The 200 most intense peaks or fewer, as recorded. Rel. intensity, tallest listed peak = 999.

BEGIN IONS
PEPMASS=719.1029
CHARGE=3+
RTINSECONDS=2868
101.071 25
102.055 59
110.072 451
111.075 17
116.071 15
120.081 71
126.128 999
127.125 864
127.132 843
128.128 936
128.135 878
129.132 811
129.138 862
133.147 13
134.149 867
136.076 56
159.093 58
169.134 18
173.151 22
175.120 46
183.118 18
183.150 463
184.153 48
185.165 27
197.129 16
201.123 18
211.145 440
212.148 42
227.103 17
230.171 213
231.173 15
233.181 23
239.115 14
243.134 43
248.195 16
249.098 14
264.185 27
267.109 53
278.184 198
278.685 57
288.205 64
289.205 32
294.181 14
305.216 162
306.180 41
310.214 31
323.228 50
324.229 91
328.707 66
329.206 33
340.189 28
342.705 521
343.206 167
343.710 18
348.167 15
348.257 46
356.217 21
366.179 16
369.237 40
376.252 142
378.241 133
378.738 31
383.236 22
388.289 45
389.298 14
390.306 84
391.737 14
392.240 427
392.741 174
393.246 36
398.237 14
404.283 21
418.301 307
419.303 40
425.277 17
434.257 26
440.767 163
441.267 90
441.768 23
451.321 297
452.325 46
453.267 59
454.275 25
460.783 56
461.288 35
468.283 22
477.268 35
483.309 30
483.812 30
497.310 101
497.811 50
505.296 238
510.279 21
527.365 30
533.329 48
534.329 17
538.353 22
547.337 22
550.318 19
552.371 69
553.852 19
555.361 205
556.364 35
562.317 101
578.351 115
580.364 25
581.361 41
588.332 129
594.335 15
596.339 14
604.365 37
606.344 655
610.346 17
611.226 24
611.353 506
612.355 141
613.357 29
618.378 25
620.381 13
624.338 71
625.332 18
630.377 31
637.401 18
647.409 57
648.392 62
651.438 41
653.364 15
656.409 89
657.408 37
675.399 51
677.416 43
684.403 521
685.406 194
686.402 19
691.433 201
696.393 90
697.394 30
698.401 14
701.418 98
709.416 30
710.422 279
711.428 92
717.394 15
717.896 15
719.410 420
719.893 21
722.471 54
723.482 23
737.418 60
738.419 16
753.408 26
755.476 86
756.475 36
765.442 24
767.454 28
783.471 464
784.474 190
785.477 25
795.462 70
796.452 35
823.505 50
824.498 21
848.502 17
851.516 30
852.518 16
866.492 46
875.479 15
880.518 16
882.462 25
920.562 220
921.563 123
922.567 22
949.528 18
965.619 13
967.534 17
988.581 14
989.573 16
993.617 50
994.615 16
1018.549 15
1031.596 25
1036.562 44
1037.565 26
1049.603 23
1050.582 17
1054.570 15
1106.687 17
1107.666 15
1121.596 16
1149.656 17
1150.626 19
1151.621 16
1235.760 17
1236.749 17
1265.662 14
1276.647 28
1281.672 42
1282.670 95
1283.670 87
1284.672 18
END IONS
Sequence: (tmtpro)-IHEVPLLEPLVC(cam)K(tmtpro) (0.99)
Monoisotopic mass: 2154.2732 Da
Mass error: +6.3 ppm
Matched intensity: 73%
Bonds covered: 12 of 12
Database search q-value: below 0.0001
Annotation: 102.06 [immonium E], 110.07 [immonium H], 111.08 [immonium H iso1], 126.13 [reporter], 127.13 [reporter], 127.13 [reporter], 128.13 [reporter], 128.14 [reporter], 129.13 [reporter], 129.14 [reporter], 133.15 [reporter], 134.15 [reporter], 169.13 [int. VP-CO], 183.15 [int. PL-CO], 184.15 [int. PL-CO iso1], 197.13 [int. VP], 211.15 [int. PL], 212.15 [int. PL iso1], 227.10 [int. EP], 239.12 [int. HE-CO], 243.13 [int. LE], 249.10 [int. HE-H2O], 267.11 [int. HE], 278.18 [b2^2], 278.69 [b2^2 iso1], 305.22 [tag ion], 306.18 [y2^2], 310.21 [int. VPL], 324.23 [int. PLL], 340.19 [int. LEP], 342.71 [b3^2], 343.21 [b3^2 iso1], 343.71 [b3^2 iso2], 348.17 [int. HEV-H2O], 356.22 [int. LLE], 366.18 [int. HEV], 383.24 [b4-H2O^2], 390.31 [a1], 392.24 [b4^2], 392.74 [b4^2 iso1], 393.25 [b4^2 iso2], 418.30 [b1], 419.30 [b1 iso1], 440.77 [b5^2], 441.27 [b5^2 iso1], 441.77 [b5^2 iso2], 451.32 [y1], 452.33 [y1 iso1], 460.78 [y5^2], 461.29 [y5^2 iso1], 497.31 [b6^2], 497.81 [b6^2 iso1], 527.37 [a2], 553.85 [b7^2], 555.36 [b2], 556.36 [b2 iso1], 611.35 [y2], 612.36 [y2 iso1], 613.36 [y2 iso2], 618.38 [b8^2], 656.41 [a3], 657.41 [a3 iso1], 684.40 [b3], 685.41 [b3 iso1], 710.42 [y3], 711.43 [y3 iso1], 755.48 [a4], 756.48 [a4 iso1], 783.47 [b4], 784.47 [b4 iso1], 785.48 [b4 iso2], 823.51 [y4], 880.52 [b5], 920.56 [y5], 921.56 [y5 iso1], 922.57 [y5 iso2], 965.62 [a6], 993.62 [b6], 994.62 [b6 iso1], 1031.60 [y6-H2O], 1049.60 [y6], 1106.69 [b7]

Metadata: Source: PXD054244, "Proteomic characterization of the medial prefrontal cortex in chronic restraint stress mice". Species: Mus musculus. Sample details: material: medial prefrontal cortex. Proteins were subjected to digestion with trypsin. The spectra were recorded on Orbitrap Fusion Lumos.